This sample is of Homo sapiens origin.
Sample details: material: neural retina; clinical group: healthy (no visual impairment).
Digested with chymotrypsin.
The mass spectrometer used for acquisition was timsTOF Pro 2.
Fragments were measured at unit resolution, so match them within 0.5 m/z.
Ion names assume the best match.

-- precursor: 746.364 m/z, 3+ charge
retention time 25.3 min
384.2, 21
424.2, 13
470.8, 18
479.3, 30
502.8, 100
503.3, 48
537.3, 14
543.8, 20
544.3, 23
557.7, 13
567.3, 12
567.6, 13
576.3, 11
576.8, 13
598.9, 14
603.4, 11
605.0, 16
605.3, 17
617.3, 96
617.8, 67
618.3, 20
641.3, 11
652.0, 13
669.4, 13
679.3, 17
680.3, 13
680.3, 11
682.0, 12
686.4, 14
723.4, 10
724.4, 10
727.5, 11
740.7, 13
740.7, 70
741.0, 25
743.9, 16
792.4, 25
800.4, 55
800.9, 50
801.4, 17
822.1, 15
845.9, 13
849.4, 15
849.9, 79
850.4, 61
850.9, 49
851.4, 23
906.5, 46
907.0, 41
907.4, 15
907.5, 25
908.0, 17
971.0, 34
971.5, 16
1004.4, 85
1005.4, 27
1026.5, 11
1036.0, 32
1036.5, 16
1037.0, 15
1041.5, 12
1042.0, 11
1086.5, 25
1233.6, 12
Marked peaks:
384.2	y3
479.3	b8^2
502.8	y9^2
543.8	b9^2
576.3	y10^2
617.3	b10^2
679.3	y6
723.4	b12^2
740.7	precursor-18^3
792.4	y7
849.9	b15-18^2
907.4	y8
1004.4	y9
1005.4	y9 isotope
1041.5	b18^2
1086.5	b9
1233.6	b10
Candidate sequences:
1) KLRFPAEDEFPDLSAHNNH - probable
Calculated monoisotopic mass: 2236.0661 Da | Explained intensity: 39% | Backbone bonds with an ion: 8 of 18 | Protein: Creatine kinase B-type (CKB, P12277) | Position in protein: 11-29 | Organism: Homo sapiens | Observed mass: 2236.070 Da